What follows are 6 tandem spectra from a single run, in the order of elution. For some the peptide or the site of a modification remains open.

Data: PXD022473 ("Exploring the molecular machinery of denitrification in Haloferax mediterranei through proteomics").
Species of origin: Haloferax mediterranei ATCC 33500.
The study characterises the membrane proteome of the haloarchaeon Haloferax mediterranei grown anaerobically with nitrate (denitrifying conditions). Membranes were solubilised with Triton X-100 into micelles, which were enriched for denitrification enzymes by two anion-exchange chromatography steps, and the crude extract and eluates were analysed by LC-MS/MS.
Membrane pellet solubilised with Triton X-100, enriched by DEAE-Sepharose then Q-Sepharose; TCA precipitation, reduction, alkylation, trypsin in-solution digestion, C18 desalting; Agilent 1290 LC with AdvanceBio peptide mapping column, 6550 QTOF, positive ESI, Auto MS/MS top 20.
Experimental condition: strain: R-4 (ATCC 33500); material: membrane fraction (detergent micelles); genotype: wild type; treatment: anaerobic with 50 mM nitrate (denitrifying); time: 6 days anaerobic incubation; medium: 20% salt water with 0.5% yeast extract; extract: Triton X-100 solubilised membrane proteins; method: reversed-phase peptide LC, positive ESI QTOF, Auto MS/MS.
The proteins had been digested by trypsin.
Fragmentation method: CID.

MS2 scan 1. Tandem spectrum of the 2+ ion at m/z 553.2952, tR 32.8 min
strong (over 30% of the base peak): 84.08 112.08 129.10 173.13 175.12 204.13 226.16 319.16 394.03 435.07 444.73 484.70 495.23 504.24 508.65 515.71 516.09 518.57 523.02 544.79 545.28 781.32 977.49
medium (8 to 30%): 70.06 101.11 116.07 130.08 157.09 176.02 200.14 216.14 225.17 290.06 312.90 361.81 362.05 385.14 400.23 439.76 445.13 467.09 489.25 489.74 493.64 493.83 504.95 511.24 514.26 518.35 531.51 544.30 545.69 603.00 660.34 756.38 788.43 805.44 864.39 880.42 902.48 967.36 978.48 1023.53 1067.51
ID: not identified

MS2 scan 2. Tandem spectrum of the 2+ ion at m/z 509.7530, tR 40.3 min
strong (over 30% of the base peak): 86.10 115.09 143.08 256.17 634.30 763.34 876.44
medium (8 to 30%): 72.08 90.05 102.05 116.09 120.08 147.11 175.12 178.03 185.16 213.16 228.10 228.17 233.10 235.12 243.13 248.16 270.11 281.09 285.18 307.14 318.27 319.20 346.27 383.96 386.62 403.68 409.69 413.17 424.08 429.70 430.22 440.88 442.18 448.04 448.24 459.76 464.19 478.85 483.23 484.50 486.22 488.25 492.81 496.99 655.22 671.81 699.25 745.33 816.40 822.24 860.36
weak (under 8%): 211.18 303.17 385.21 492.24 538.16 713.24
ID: (carb)-VLEGEEATK
Posterior probability: 85%
Runners-up: nothing close
Marked peaks: 72.08: imm. V, 86.10: imm. L/I, 102.05: imm. E, 115.09: a1, 143.08: b1, 147.11: y1, 228.17: a2, 248.16: y2, 256.17: b2, 319.20: y3, 385.21: b3, 448.24: y4, 634.30: y6, 745.33: y7-H2O, 763.34: y7, 876.44: y8

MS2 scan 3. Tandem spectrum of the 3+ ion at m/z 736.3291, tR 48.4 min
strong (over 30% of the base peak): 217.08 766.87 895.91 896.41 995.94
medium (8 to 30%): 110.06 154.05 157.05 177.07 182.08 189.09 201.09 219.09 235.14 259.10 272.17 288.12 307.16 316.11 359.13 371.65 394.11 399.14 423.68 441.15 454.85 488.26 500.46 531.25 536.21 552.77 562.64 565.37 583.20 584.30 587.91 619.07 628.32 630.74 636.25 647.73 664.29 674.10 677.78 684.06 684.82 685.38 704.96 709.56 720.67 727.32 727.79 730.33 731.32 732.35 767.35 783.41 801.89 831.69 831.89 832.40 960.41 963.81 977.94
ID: SEAEEEADELESERLQ(deam)EGR
Posterior probability: 70%
Runners-up: nothing close
Marked peaks: 189.09: a2, 217.08: b2, 399.14: b4-H2O, 552.77: y9^2, 664.29: y17^3, 730.33: parent-H2O^3, 766.87: y13^2, 895.91: y15^2, 896.41: y15^2 13C, 960.41: y16^2, 995.94: y17^2

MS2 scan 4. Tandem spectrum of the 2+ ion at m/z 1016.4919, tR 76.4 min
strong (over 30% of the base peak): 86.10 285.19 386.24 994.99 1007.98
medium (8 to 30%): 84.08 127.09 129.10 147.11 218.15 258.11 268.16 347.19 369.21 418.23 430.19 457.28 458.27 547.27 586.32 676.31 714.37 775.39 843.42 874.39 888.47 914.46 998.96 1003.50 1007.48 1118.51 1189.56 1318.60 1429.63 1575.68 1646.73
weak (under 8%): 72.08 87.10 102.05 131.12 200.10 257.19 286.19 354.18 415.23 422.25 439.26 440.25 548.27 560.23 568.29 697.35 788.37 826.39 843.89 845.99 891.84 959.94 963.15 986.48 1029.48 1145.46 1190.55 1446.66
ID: IK(carb)TAEQEADDIVEEAEAK
Posterior probability: 80%
Runners-up: (carb)-IKTAEQEADDIVEEAEAK - 10%
These differ only in where the modification sits.
Marked peaks for the first candidate: 72.08: imm. V, 84.08: imm. K-NH3, 86.10: imm. L/I, 87.10: imm. L/I 13C, 147.11: y1, 218.15: y2, 257.19: a2, 258.11: internal EQ, 268.16: b2-NH3, 285.19: b2, 347.19: y3, 369.21: b3-NH3, 386.24: b3, 418.23: y4, 430.19: internal TAEQ, 439.26: b4-H2O, 440.25: b4-NH3, 457.28: b4, 547.27: y5, 586.32: b5, 676.31: y6, 697.35: b6-NH3, 714.37: b6, 775.39: y7, 788.37: y14^2, 826.39: b7-NH3, 843.42: b7, 874.39: y16^2, 888.47: y8, 914.46: b8, 959.94: y17^2, 986.48: y9-NH3, 1003.50: y9, 1007.48: parent-H2O^2, 1007.98: parent-NH3^2, 1029.48: b9, 1118.51: y10, 1189.56: y11, 1318.60: y12, 1429.63: y13-NH3, 1446.66: y13, 1575.68: y14, 1646.73: y15

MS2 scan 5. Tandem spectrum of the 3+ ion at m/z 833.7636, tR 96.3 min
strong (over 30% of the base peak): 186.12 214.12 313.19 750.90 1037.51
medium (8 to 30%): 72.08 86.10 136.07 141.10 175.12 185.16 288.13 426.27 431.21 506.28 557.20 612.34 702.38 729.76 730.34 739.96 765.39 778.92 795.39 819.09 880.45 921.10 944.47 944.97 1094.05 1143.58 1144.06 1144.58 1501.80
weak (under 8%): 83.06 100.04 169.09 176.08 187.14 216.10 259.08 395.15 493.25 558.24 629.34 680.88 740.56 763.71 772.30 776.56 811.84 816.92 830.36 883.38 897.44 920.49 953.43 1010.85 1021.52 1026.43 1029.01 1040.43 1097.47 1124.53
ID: NVVIWEEEPGTQVVYHLSIMR
Posterior probability: 90%
Runners-up: nothing close
Marked peaks: 72.08: imm. V, 86.10: imm. L/I, 175.12: y1, 186.12: a2, 214.12: b2, 313.19: b3, 426.27: b4, 506.28: y4, 612.34: b5, 702.38: y12^2, 750.90: y13^2, 944.47: y16^2, 944.97: y16^2 13C, 1029.01: y17-NH3^2, 1037.51: y17^2, 1094.05: y18^2, 1143.58: y19^2

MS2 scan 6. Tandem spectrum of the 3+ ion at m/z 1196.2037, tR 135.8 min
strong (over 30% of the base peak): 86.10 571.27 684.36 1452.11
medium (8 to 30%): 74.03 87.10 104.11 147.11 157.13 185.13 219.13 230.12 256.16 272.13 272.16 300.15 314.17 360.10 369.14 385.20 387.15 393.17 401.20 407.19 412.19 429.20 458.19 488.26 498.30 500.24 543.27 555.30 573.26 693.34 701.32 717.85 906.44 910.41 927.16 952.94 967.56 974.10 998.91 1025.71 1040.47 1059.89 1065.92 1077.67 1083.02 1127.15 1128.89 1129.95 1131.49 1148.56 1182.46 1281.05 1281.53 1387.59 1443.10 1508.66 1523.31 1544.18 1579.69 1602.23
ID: ADIEAAIEDVEAVLEDDDASTDELEDVTEDLSK and a sodium ion in place of a proton (+21.982 Da), position not fixed by the fragments
Posterior probability: 40%
Runners-up: nothing close
Marked peaks: 86.10: imm. L/I, 87.10: imm. L/I 13C, 157.13: internal AI-CO, 185.13: internal AI, 256.16: internal AAI, 272.16: a3, 300.15: b3, 429.20: b4, 500.24: b5, 571.27: b6, 684.36: b7, 906.44: y8, 910.41: b9-H2O, 998.91: y18^2, 1065.92: y19-NH3^2, 1148.56: y10, 1387.59: y25^2, 1443.10: y26-H2O^2, 1452.11: y26^2, 1508.66: y27^2, 1544.18: y28^2, 1579.69: y29^2